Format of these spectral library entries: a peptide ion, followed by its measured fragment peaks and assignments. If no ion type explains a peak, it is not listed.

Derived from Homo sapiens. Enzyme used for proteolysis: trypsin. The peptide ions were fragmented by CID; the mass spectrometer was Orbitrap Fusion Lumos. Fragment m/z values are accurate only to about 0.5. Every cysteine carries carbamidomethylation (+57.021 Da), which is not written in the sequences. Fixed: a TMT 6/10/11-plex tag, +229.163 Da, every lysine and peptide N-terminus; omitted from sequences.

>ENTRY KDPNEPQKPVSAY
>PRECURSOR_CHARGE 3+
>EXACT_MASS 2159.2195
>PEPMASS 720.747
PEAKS
351.9 ... 100 = b2²⁺
521.9 ... 51 = b5²⁺
660.6 ... 28 = b12³⁺
607.9 ... 22 = b10³⁺
637.0 ... 20 = b11³⁺
1118.6 ... 18 = y8
1459.8 ... 16 = y11 M+1
1458.8 ... 16 = y11
813.1 ... 15 = b8²⁺
1119.6 ... 12 = y8 M+1
536.3 ... 9 = y5
715.2 ... 9 = parent-H2O³⁺
702.6 ... 9 = b2
542.3 ... 9 = b8³⁺
560.0 ... 8 = y8²⁺
1042.5 ... 8 = b5
911.3 ... 6 = b10²⁺
1043.6 ... 6 = b5 M+1
634.4 ... 6 = b7²⁺
457.7 ... 5 = b4²⁺
703.4 ... 5 = b2 M+1
Est. probability: 0.99